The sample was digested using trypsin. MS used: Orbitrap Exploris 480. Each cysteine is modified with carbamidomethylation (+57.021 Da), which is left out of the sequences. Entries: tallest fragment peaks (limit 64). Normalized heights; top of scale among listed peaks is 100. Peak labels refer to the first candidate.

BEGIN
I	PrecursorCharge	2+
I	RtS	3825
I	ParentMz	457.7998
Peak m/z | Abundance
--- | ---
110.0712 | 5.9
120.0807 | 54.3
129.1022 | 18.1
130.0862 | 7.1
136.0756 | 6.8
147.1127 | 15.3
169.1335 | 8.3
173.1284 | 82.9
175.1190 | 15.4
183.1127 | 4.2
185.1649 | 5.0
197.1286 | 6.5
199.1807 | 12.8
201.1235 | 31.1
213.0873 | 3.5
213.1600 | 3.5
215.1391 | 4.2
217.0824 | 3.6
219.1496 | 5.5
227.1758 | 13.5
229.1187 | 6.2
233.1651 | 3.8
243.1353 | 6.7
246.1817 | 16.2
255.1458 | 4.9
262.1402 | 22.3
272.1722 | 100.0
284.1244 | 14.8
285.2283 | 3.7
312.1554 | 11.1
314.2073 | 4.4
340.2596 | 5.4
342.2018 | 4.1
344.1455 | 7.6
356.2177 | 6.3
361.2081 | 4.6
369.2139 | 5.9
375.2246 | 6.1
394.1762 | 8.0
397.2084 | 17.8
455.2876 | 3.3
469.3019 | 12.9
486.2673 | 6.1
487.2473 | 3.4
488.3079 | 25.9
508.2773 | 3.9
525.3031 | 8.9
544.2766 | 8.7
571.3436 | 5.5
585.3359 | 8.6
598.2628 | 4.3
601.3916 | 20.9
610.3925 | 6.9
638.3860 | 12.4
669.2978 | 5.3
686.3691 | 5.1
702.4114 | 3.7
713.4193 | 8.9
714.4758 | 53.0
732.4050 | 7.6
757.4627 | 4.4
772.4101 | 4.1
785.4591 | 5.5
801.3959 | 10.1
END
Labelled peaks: 147.1127 y1; 262.1402 y2; 375.2246 y3; 488.3079 y4; 601.3916 y5; 714.4758 y6; 201.1235 b2; 314.2073 b3; 129.1022 y1-18; 130.0862 y1-17; 183.1127 b2-18; 173.1284 a2; 340.2596 internal ILL; 342.2018 internal LID; 455.2876 internal LLID
Ranking:
1) LSILLIDK | 0.70
2) SILILEVK | 0.20
More than one sequence is compatible with the scan.